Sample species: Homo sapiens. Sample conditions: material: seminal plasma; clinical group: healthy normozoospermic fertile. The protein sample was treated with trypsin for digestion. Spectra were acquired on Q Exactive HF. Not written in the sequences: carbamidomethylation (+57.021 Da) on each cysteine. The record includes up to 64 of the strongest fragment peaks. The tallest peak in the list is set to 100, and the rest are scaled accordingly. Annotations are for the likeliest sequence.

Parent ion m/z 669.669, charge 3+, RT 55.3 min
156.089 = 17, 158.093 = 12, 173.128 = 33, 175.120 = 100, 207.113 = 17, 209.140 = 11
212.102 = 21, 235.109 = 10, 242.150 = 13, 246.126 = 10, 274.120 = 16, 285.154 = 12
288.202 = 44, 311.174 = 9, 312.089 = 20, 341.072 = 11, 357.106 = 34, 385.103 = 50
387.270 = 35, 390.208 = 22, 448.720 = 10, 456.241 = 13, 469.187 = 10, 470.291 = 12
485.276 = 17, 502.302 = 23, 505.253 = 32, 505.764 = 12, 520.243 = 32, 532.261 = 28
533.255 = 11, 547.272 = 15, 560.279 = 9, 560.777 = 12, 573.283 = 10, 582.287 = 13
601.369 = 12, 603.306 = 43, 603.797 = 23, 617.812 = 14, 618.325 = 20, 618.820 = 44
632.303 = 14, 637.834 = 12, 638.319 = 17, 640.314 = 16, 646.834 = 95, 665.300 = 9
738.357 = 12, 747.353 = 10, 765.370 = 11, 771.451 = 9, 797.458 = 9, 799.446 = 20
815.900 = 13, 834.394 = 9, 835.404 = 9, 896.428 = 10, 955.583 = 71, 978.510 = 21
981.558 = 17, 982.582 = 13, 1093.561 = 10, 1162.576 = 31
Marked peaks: 212.102 [y3^2], 520.243 [y4], 573.283 [b5], 738.357 [y6], 799.446 [b7]
Possible identities:
* DTIKDLLPNVCAFPM[+15.9949]EK [fairly high, 90%]
Modifications: oxidation on M15
Explained intensity: 7%
Backbone bonds with an ion: 5 of 16
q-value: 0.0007
Species: Homo sapiens
Order not shown by the fragments: D1-D5, P8-C11, A12-F13, M15-K17